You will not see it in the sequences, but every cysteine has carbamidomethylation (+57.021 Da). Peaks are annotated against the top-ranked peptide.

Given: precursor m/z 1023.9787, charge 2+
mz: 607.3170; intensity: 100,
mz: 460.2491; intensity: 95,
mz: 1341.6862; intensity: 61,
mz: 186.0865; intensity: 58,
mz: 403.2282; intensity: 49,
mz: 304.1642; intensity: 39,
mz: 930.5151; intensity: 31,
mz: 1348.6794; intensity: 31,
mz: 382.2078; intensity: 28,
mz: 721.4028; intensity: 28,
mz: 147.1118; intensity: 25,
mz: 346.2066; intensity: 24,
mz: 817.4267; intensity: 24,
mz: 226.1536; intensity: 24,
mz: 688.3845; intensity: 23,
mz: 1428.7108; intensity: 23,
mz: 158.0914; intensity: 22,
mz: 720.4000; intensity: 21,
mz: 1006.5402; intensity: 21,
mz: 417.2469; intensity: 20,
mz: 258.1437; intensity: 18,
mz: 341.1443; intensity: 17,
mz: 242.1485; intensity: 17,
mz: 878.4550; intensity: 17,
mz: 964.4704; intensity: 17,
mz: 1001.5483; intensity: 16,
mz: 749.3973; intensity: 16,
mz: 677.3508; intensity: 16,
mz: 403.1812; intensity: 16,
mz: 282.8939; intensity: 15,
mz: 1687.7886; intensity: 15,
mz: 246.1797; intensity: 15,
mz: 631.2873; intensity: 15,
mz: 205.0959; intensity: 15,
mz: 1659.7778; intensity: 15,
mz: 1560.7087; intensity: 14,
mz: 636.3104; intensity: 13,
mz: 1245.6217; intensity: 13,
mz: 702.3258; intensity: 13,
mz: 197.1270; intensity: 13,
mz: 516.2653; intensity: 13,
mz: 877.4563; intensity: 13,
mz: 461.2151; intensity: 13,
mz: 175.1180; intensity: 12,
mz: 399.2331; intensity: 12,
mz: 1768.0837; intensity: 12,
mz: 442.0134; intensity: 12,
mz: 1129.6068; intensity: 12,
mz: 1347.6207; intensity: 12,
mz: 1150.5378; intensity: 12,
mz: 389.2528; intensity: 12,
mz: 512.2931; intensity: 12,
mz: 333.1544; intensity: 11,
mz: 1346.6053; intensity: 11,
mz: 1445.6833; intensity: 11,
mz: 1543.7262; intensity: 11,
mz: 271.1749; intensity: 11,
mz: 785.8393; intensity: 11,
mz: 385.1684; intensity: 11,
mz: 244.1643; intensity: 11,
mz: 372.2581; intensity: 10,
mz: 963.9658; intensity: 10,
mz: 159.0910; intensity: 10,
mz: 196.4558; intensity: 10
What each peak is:
* 147.1118 = y1 +K
* 246.1797 = y2 +V
* 688.3845 = y6
* 817.4267 = y7 +E
* 930.5151 = y8 +L
* 1001.5483 = y9 +A
* 1129.6068 = y10 +Q
* 1341.6862 = y12 +PD
* 1428.7108 = y13 +S
* 1543.7262 = y14 +D
* 1687.7886 = y16 +GS
* 186.0865 = b2 +NA
* 158.0914 = a2
* 341.1443 = internal PDQ
Assignment: NASSGSDSPDQALEAEEIVK 99%
Monoisotopic mass: 2045.9389 Da; Error: +1.9 ppm; Protein's organism: Sparus aurata; Measured neutral mass: 2045.943 Da; Order not fixed by the main ion series: N1-A2, G5-S6, P9-D10, A15-I18

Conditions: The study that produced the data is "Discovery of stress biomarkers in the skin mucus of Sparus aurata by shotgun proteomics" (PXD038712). Origin (species): Sparus aurata. The sample: material: skin mucus; treatment: hypoxia. The enzyme used for digestion was trypsin. Spectra were acquired on Q Exactive.